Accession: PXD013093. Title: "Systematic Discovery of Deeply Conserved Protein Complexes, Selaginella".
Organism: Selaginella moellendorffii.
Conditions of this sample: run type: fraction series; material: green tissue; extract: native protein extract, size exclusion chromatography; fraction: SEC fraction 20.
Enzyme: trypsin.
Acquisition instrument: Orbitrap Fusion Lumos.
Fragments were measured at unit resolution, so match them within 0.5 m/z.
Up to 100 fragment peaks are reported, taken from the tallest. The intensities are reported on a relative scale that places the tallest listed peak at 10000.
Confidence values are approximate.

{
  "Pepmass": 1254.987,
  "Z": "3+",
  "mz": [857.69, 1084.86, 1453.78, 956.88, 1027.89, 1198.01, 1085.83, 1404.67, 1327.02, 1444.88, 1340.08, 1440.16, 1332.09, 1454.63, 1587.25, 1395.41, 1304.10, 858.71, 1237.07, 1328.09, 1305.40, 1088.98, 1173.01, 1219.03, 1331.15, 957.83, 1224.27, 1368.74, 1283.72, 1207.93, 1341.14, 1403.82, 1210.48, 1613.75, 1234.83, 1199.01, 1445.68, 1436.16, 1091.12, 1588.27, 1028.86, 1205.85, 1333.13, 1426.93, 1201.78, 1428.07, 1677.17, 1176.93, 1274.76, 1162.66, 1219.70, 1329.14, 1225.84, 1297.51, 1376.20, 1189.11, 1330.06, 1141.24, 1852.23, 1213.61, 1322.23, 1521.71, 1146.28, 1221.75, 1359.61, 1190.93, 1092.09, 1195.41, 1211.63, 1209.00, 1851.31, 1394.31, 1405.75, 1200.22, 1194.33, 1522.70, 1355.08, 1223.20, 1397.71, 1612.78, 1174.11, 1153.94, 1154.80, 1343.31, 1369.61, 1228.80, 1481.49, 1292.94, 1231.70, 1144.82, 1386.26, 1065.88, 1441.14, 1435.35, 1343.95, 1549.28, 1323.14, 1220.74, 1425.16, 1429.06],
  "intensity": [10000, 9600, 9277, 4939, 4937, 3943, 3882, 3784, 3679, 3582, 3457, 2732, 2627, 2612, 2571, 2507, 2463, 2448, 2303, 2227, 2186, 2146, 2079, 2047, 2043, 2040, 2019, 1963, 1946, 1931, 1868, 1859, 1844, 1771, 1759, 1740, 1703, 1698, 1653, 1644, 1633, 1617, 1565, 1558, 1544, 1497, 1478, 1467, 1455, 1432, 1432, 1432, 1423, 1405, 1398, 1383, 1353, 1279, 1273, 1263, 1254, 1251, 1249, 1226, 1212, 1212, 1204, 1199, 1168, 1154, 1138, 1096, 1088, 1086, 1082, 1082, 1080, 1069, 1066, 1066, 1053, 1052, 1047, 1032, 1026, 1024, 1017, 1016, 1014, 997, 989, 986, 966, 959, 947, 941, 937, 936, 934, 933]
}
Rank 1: LVAGN[Deamidated]TSTGIYKDDLQSSPEVFIEIGAVPELLEEK [0.40]; alternatively LVAGNTSTGIYKDDLQ[Deamidated]SSPEVFIEIGAVPELLEEK [0.40]
Peak labels (first sequence):
y7 857.69
y9 1027.89
y10 1084.86
y11 1198.01
y12 1327.02
y13 1440.16
y14 1587.25
y25^2+ 1425.16
y26^2+ 1481.49
b27^2+ 1404.67
b28^2+ 1453.78
y8 or y17^2+ 956.88
y7 13C 858.71
y9 13C 1028.86
y10 13C 1085.83
y11 13C 1199.01
y12 13C 1328.09
y13 13C 1441.14
y14 13C 1588.27